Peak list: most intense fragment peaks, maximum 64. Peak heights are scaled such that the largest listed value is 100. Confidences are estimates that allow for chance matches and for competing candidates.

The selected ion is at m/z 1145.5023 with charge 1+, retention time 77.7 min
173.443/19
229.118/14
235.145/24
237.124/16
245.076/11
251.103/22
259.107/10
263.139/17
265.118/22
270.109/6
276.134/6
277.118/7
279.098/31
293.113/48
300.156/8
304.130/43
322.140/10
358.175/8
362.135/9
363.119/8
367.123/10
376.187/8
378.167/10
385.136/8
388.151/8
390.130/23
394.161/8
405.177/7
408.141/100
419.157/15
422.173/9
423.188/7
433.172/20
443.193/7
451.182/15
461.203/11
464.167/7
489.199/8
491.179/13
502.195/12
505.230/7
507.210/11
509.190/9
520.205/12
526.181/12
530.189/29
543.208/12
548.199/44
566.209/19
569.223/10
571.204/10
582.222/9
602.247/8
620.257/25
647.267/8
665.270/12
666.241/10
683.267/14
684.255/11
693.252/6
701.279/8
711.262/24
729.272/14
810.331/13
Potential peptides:
- GTYEDYVEGL | strong
Molecular formula: C51H72N10O20
Monoisotopic mass: 1144.4924 Da
Precursor error: +2.3 ppm
Intensity explained: 16%
Backbone bonds with an ion: 4 of 9
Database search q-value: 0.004
Protein match: Myosin light polypeptide 6 (MYL6, P60660)
Position in protein: 84-93
Taxon: Homo sapiens
Residues whose order the peaks leave open: G1-Y3, V7-L10
Labelled peaks: {"300.156": "y3-H2O", "322.140": "b3", "423.188": "a4", "451.182": "b4", "548.199": "b5-H2O", "566.209": "b5", "701.279": "a6", "711.262": "b6-H2O", "729.272": "b6", "810.331": "b7-H2O"}

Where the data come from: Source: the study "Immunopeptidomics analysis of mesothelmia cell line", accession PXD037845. Organism of origin: Homo sapiens. Undigested sample; no protease applied. These spectra were measured on Orbitrap Fusion.